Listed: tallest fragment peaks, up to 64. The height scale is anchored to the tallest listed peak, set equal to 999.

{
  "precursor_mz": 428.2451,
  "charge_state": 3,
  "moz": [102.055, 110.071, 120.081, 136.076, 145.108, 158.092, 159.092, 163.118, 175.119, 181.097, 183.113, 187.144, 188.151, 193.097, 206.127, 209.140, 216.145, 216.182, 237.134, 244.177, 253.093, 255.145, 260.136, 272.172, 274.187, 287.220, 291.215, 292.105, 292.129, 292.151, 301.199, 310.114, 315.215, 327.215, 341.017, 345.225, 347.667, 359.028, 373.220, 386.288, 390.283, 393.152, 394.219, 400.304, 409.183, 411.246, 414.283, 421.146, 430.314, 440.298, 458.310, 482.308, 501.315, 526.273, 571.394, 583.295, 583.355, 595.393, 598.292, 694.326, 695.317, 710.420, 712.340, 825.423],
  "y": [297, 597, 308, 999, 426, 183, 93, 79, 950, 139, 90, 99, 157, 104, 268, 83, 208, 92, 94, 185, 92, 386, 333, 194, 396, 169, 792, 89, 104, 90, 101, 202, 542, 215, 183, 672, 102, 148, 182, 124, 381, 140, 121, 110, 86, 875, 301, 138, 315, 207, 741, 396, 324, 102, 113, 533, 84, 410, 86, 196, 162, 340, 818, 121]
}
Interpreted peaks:
175.119,y1 +R
274.187,y2 +V
411.246,y3 +H
206.127,y3^2
526.273,y4 +D
583.295,y5 +G
292.151,y5^2
712.340,y6 +E
825.423,y7 +L
244.177,b1 +(itraq4)-V
345.225,b2 +T
458.310,b3 +L
571.394,b4 +L
158.092,y1-NH3
394.219,y3-NH3
694.326,y6-H2O
695.317,y6-NH3
347.667,y6-H2O^2
327.215,b2-H2O
440.298,b3-H2O
216.182,a1
430.314,a3
209.140,internal HV-CO
237.134,internal HV
253.093,internal DH
310.114,internal GDH
409.183,internal GDHV
102.055,Imm-E
110.071,Imm-H
145.108,whole tag
Peptide: (itraq4)-VTLLEGDHVR - near certain
Modified residues: an iTRAQ 4-plex tag on the N-terminus
Calculated monoisotopic mass: 1281.7163 Da
Error: -2.2 ppm
Matched intensity: 53%
Backbone bonds with an ion: 9 of 9
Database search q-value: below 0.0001

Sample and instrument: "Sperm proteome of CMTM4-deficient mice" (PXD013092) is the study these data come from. Species: Mus musculus. Recorded for this sample: material: sperm; itraq mix: Cmtm4 knockout and wild type. Protein cleavage by trypsin. Mass spectrometer: Q Exactive.